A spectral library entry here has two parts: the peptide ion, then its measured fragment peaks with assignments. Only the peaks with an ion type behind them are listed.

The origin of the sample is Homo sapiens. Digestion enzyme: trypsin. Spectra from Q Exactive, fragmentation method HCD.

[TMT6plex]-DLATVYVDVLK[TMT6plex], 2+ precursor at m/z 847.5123
136.076 <20.2> = imm(Y)
230.170 <100.0> = tag ion
345.197 <73.7> = b1+
376.276 <83.3> = y1+
430.286 <23.4> = a2+
458.282 <45.4> = b2+
489.360 <38.6> = y2+
501.325 <9.8> = a3+
529.319 <60.0> = b3+
588.430 <53.2> = y3+
612.356 <22.7> = b4-H2O+
630.366 <63.0> = b4+
701.441 <10.9> = a5+
703.457 <30.0> = y4+
711.425 <23.2> = b5-H2O+
729.435 <53.0> = b5+
802.525 <20.8> = y5+
892.499 <36.2> = b6+
965.593 <35.5> = y6+
991.571 <14.0> = b7+
1064.665 <11.5> = y7+
1106.593 <43.8> = b8+
1165.706 <13.8> = y8+
1205.660 <12.8> = b9+
1236.742 <11.5> = y9+
Conf.: very high, 99%

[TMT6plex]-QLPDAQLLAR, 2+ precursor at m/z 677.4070
158.093 <6.2> = y1-NH3+
175.119 <31.4> = y1+
230.170 <100.0> = tag ion
330.234 <13.3> = a1+
358.229 <32.7> = b1+
412.183 <5.9> = PDAQ internal
471.313 <18.9> = b2+
472.323 <6.8> = y4+
671.421 <31.6> = y6+
683.392 <16.7> = b4+
754.434 <5.8> = b5+
882.489 <13.1> = b6+
883.501 <30.1> = y8+
996.586 <9.7> = y9+
Conf.: very high, 99%

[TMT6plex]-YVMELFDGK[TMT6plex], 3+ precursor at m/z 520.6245
102.055 <10.7> = imm(E)
104.054 <4.8> = imm(M)
120.081 <100.0> = imm(F)
136.075 <5.7> = imm(Y)
230.170 <28.2> = tag ion
376.276 <19.4> = y1+
393.233 <8.9> = b1+
433.297 <53.7> = y2+
492.303 <36.4> = b2+
548.325 <39.4> = y3+
623.341 <31.8> = b3+
695.392 <10.6> = y4+
724.395 <9.1> = a4+
752.385 <60.3> = b4+
865.469 <6.0> = b5+
Conf.: very high, 99%